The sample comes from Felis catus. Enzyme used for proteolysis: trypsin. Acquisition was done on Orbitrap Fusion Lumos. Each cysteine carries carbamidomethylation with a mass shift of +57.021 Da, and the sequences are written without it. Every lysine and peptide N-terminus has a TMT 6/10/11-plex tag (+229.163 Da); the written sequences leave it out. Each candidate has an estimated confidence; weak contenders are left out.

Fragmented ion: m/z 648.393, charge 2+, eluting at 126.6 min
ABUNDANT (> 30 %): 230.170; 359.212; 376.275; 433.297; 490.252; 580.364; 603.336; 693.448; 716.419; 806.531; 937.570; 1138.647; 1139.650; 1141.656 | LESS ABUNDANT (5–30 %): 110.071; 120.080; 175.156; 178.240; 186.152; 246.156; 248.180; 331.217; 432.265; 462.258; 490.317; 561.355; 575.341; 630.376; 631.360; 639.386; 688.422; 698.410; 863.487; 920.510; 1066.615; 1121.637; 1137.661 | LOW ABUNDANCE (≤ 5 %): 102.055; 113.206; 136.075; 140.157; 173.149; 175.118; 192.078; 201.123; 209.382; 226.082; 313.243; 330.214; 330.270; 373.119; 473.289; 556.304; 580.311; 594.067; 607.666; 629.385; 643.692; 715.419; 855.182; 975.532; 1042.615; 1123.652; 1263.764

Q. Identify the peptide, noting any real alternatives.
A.
1. EMLIFGK [firm]

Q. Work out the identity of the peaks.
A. 102.06 [imm E], 120.08 [imm F], 230.17 [cleaved tag], 331.22 [a1], 359.21 [b1], 376.28 [y1], 433.30 [y2], 462.26 [a2], 490.25 [b2], 575.34 [a3], 580.36 [y3], 603.34 [b3], 639.39 [parent-18^2], 688.42 [a4], 693.45 [y4], 698.41 [b4-18], 716.42 [b4], 806.53 [y5], 863.49 [b5], 920.51 [b6], 937.57 [y6]

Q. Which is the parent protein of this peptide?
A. Enoyl-CoA delta isomerase 2 (ECI2, A0ABI8A2R4), residues 386 to 392.